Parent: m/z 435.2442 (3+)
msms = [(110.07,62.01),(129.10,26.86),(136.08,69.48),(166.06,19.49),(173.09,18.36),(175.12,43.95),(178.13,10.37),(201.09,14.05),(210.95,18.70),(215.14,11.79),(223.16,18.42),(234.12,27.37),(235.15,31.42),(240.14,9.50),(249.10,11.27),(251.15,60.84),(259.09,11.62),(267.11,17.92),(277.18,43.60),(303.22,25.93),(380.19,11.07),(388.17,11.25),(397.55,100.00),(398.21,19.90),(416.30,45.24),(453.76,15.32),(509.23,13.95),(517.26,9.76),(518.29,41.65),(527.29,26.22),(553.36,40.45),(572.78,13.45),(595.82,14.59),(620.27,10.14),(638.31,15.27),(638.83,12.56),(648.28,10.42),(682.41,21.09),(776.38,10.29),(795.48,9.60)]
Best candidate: LHEEIEHLKR, secure, 99%
Mods: none
Chemical formula: C57H94N18O17
Mass error: +4.9 ppm
Backbone bonds with an ion: 9 of 9
Neutral mass: 1302.711 Da
Residues the ladder does not order: none
Assignments:
- imm. H, 110.07
- y1, 175.12
- a2, 223.16
- internal-HE-H2O, 249.10
- b2, 251.15
- internal-EE, 259.09
- internal-HE, 267.11
- y4^2, 277.18
- y2, 303.22
- b3, 380.19
- y9^3, 397.55
- y3, 416.30
- y7-H2O^2, 453.76
- y8-H2O^2, 518.29
- y8^2, 527.29
- y4, 553.36
- y9^2, 595.82
- y5, 682.41
- y6, 795.48

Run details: Sample origin: Homo sapiens. Proteins were cut into peptides with trypsin. The method of fragmentation was HCD.